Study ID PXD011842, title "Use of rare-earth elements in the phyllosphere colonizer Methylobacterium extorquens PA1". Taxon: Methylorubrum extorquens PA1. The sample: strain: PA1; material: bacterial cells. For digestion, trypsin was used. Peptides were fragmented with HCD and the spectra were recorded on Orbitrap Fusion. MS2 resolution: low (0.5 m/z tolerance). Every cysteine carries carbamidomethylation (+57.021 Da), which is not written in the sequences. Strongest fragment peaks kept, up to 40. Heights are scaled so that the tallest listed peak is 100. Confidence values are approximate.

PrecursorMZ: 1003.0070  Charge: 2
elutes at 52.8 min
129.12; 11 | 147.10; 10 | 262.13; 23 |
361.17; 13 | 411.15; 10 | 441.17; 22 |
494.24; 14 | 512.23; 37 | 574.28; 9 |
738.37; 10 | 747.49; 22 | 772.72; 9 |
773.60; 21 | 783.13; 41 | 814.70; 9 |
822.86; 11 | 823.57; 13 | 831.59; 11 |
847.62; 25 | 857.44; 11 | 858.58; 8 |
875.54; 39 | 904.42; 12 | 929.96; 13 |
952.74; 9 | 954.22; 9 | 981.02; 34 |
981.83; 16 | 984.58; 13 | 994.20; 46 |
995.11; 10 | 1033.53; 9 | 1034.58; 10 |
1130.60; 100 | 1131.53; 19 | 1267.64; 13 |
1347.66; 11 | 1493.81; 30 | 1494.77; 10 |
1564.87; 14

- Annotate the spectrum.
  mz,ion
129.12,y1-H2O
147.10,y1
262.13,y2
361.17,y3
441.17,b4
494.24,b5-H2O
512.23,b5
574.28,y5
738.37,b7
747.49,y14++
773.60,b15++
783.13,y15++
822.86,b16++
847.62,y16++
857.44,b8-H2O
875.54,b8
904.42,y17++
929.96,b18++
952.74,y18++
994.20,precursor-H2O++
1033.53,y10
1130.60,y11
1131.53,y11 M+1
1267.64,y12
1493.81,y14
1494.77,y14 M+1
1564.87,y15

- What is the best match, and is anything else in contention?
  * TPIEAPEHPPGSFANVVDK, probability 0.99